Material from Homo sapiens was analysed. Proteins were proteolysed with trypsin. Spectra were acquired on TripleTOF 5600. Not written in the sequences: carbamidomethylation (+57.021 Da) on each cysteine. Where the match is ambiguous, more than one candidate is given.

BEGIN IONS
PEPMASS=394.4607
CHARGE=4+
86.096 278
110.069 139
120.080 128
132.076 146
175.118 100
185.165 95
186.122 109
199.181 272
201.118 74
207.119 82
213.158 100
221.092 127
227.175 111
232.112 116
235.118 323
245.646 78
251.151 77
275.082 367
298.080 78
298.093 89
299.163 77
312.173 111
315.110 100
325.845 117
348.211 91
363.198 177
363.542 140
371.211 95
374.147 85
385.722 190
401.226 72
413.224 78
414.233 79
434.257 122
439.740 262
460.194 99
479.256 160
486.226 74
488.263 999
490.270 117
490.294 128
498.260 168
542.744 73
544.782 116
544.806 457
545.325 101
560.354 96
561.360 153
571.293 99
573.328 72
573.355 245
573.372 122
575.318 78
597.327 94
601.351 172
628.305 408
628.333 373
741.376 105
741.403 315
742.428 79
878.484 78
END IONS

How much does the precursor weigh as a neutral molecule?
The expression (m/z − 1.00728) × 4 evaluates to 1573.814 Da.

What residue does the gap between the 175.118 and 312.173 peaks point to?
With a residue mass of 137.059, histidine (H) matches the gap of 137.055.

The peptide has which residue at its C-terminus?
R (arginine).

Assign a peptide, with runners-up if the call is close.
NCVILPHIGSATHR
Match probability: 0.99

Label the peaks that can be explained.
y1 +R: 175.118
y2 +H: 312.173
y3 +T: 413.224
y3^2+: 207.119
y5 +SA: 571.293
y6 +G: 628.305
y7 +I: 741.403
y7^2+: 371.211
y8^2+ +H: 439.740
y9^2+ +P: 488.263
y9^3+: 325.845
y10^2+ +L: 544.806
y10^3+: 363.542
y11^2+ +I: 601.351
y11^3+: 401.226
y12^3+ +V: 434.257
b2 +NC: 275.082
b3 +V: 374.147
y9-18^2+: 479.256
internal IL-28: 199.181
internal IL: 227.175
internal PH: 235.118
internal HI: 251.151
imm L/I: 86.096
imm H: 110.069

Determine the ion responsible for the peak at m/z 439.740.
That's y8^2+ at m/z 439.740, in other words the last 8 residues (HIGSATHR), charge 2+.

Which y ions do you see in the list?
y1, y2, y3, y5, y6, y7, y8, y9, y10, y11 and y12.

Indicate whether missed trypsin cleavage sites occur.
No site was missed.